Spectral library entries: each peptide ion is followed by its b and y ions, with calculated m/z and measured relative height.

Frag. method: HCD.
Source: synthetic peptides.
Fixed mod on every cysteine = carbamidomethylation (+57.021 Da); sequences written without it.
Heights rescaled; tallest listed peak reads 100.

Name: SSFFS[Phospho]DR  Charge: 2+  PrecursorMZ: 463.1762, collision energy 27
175.071	87	b2
175.119	37	y1
290.146	19	y2
302.610	9	y4²⁺
322.140	9	b3
376.144	100	y5²⁺
419.660	9	y6²⁺
457.144	46	y3
604.213	50	y4
751.281	78	y5
838.313	13	y6

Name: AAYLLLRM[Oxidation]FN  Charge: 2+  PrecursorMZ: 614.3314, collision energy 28
133.061	22	y1
143.081	16	b2
280.129	12	y2
306.145	94	b3
405.221	8	y6²⁺
419.229	46	b4
427.165	10	y3
461.763	5	y7²⁺
474.770	5	b8²⁺
532.313	23	b5
543.294	15	y8²⁺
583.266	51	y4
696.350	87	y5
801.498	8	b7
809.434	100	y6
922.518	44	y7
948.534	12	b8
1085.581	16	y8
1095.602	12	b9

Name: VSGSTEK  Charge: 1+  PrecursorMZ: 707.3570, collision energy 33
147.113	46	y1
187.108	23	b2
244.129	10	b3
276.155	58	y2
331.161	15	b4
377.203	77	y3
432.209	10	b5
464.235	37	y4
521.257	83	y5
561.251	18	b6
608.289	100	y6

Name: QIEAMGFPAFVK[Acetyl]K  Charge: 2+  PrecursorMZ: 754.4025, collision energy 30
147.113	18	y1
242.150	27	b2
317.218	60	y2
371.193	15	b3
416.287	24	y3
439.760	4	y7²⁺
442.230	17	b4
563.355	17	y4
634.392	4	y5
731.445	100	y6
878.513	16	y7
935.535	75	y8
1066.575	35	y9
1137.613	23	y10
1266.655	45	y11

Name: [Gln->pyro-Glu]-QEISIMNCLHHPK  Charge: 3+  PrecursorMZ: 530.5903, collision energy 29
147.113	3	y1
241.082	8	b2
244.166	18	y2
354.166	9	b3
381.224	8	y3
396.203	2	y6²⁺
441.198	9	b4
453.224	11	y7²⁺
518.283	5	y4
518.744	66	y8²⁺
575.286	32	y9²⁺
618.802	100	y10²⁺
631.367	4	y5
675.344	11	y11²⁺
791.398	3	y6
905.441	5	y7
1036.482	4	y8

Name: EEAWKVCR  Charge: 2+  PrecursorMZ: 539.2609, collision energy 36
175.119	16	y1
259.092	27	b2
281.660	8	y4²⁺
330.130	11	b3
335.150	26	y2
374.700	13	y5²⁺
410.218	14	y6²⁺
434.218	68	y3
474.740	5	y7²⁺
562.313	100	y4
748.392	52	y5
819.429	41	y6
948.472	4	y7

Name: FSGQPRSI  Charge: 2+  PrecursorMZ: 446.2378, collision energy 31
132.102	2	y1
219.134	2	y2
235.108	21	b2
375.235	2	y3
420.188	2	b4
472.288	79	y4
600.346	8	y5
657.368	100	y6
744.400	100	y7

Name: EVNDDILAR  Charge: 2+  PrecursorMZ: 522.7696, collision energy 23
175.119	21	y1
229.118	33	b2
246.156	65	y2
343.161	4	b3
359.240	100	y3
408.714	38	y7²⁺
458.188	4	b4
458.248	7	y8²⁺
472.324	36	y4
573.215	2	b5
587.351	44	y5
686.299	2	b6
702.378	40	y6
799.383	6	b7
816.421	100	y7
915.489	1	y8